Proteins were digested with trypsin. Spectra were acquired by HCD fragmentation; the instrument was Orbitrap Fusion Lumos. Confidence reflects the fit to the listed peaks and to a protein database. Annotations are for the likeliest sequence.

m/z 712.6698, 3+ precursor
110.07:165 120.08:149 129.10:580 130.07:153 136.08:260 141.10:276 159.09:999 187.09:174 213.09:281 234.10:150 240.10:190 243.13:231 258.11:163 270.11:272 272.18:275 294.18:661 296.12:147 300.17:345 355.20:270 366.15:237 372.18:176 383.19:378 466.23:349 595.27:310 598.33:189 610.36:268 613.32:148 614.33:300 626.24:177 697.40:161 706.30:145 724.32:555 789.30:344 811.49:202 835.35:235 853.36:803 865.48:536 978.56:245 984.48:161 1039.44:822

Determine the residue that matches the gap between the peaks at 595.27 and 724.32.
The observed gap, 129.05, agrees with the residue mass of glutamate (E), 129.04.

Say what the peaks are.
294.18 y2, 466.23 y4, 595.27 y5, 724.32 y6, 853.36 y7, 1039.44 y8, 300.17 b2, 614.33 b5, 984.48 b9, 129.10 y1-H2O, 706.30 y6-H2O, 835.35 y7-H2O, 272.18 a2, 213.09 internal-PD, 120.08 Imm-F, 159.09 Imm-W

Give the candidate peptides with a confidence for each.
LWSLNPDTGLWEEEGDFK
Confidence: 0.99

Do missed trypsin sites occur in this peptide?
Missed sites: 0.

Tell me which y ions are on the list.
y2, y4, y5, y6, y7 and y8.